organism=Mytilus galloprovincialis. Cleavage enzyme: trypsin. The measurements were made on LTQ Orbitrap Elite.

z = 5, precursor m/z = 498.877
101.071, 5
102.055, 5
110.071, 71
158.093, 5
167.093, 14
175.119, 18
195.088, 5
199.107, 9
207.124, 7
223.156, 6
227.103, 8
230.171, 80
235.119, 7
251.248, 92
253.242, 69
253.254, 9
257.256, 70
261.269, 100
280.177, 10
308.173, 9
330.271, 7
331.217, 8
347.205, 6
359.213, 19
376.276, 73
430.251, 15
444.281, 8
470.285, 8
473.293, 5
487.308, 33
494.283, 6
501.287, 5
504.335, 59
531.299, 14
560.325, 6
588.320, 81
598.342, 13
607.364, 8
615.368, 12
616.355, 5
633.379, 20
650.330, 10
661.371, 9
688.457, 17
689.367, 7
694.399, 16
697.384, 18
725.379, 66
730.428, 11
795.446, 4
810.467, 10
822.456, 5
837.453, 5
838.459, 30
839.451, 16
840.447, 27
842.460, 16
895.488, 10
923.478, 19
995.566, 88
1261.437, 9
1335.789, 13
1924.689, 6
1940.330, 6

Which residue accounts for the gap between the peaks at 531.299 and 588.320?
The gap equals 57.021 and corresponds to glycine (G), which has a residue mass of 57.021.

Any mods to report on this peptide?
Yes, report a TMT 6/10/11-plex tag on the N-terminus, a TMT 6/10/11-plex tag on K10 and a TMT 6/10/11-plex tag on K16.

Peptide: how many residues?
Number of residues: 16.

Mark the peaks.
376.276 [y1+]; 504.335 [y2+]; 633.379 [y3+]; 730.428 [y4+]; 359.213 [b1+]; 430.251 [b2+]; 531.299 [b3+]; 588.320 [b4+]; 725.379 [b5+]; 838.459 [b6+]; 487.308 [y2-NH3+]; 615.368 [y3-H2O+]; 616.355 [y3-NH3+]; 331.217 [a1+]; 560.325 [a4+]; 697.384 [a5+]; 810.467 [a6+]; 308.173 [int GHL]; 689.367 [int DK(tmt)SE]; 923.478 [int PHDK(tmt)SE]; 101.071 [imm. Q]; 102.055 [imm. E]; 110.071 [imm. H]; 230.171 [intact tag]

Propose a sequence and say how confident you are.
(tmt)-EATGHLPHDK(tmt)SEPEQK(tmt) [firm, 99%]

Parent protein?
Endoplasmic reticulum resident protein 44 (MGAL_10B003642, A0A8B6H228), residues 382 to 397.

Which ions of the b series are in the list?
b1, b2, b3, b4, b5 and b6.

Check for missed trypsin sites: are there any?
Yes; the enzyme missed 1, after K10.